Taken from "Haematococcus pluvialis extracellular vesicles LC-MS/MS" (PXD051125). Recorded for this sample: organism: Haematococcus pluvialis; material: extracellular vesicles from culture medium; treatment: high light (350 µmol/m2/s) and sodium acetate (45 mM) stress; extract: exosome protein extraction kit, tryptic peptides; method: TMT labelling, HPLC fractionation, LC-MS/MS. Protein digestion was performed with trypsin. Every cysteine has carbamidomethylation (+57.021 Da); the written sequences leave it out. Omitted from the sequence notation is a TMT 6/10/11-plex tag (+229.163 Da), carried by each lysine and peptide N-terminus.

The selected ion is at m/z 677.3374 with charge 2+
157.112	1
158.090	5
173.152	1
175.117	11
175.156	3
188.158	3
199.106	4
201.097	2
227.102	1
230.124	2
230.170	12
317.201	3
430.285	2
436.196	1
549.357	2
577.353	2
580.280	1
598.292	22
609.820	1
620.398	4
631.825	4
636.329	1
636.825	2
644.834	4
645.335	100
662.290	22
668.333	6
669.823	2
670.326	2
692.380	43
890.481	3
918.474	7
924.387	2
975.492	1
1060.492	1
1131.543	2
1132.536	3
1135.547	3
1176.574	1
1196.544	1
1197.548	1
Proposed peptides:
- SLFDPEGGM[Oxidation]R (99%)
Calculated monoisotopic mass: 1352.6597 Da | Mass error: +0.4 ppm | Cleavages seen: 7 of 9 | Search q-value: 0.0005 | Order not shown by the fragments: P5-E6, G8-M9
Interpreted peaks: 645.34 is p-CH4SO++, 692.38 is b4, 598.29 is y6-CH4SO, 662.29 is y6, 230.17 is tag ion, 175.12 is y1, 918.47 is b6, 668.33 is p-H2O++, 158.09 is y1-NH3, 890.48 is a6, 317.20 is b1, 430.29 is b2, 577.35 is b3, 549.36 is a3, 924.39 is y8, 975.49 is b7, 436.20 is y4